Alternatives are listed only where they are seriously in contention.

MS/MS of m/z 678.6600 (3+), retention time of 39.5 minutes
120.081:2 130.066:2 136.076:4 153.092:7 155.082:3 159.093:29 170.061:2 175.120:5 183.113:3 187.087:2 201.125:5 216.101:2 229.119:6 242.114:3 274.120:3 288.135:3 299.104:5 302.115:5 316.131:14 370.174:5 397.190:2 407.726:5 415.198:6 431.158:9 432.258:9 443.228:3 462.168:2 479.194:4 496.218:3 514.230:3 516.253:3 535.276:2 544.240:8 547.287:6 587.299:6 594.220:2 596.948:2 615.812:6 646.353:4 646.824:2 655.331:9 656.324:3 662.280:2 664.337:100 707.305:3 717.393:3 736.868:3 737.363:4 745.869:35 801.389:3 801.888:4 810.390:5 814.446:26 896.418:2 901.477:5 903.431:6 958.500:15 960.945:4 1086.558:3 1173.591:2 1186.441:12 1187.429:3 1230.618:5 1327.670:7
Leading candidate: LDWEYPGSQGSPAVDKER
Estimated confidence: near certain, 99%
PTMs: none; Formula: C89H132N24O31; Monoisotopic mass: 2032.9490 Da; Matched intensity: 86%; Cleavages seen: 16 of 17; Species: Homo sapiens; Order taken from the database: K16-E17
Annotation:
120.081 2 ?
130.066 2 ?
136.076 4 immonium Y
153.092 7 ?
155.082 3 internal PG
159.093 29 immonium W
170.061 2 ?
175.120 5 y1+
183.113 3 ?
187.087 2 ?
201.125 5 a2+
216.101 2 ?
229.119 6 b2+
242.114 3 internal PGS
274.120 3 internal DW-CO
288.135 3 internal WE-CO
299.104 5 ?
302.115 5 internal DW
316.131 14 internal WE
370.174 5 internal PGSQ
397.190 2 b3-H2O+
407.726 5 y7++
415.198 6 b3+
431.158 9 internal DWE
432.258 9 y3+
443.228 3 ?
462.168 2 ?
479.194 4 internal WEY
496.218 3 ?
514.230 3 internal PGSQGS
516.253 3 ?
535.276 2 ?
544.240 8 b4+
547.287 6 y4+
587.299 6 y11++
594.220 2 internal DWEY
596.948 2 ?
615.812 6 y12++
646.353 4 y5+
646.824 2 ?
655.331 9 y13-H2O++
656.324 3 ?
662.280 2 ?
664.337 100 y13++
707.305 3 b5+
717.393 3 y6+
736.868 3 y14-H2O++
737.363 4 y14-H2O++ M+1
745.869 35 y14++
801.389 3 y15-H2O++
801.888 4 y15-H2O++ M+1
810.390 5 y15++
814.446 26 y7+
896.418 2 ?
901.477 5 y8+
903.431 6 y16++
958.500 15 y9+
960.945 4 y17++
1086.558 3 y10+
1173.591 2 y11+
1186.441 12 ?
1187.429 3 ?
1230.618 5 y12+
1327.670 7 y13+

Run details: Sampled organism(s): Homo sapiens. MS/MS fragmentation: HCD.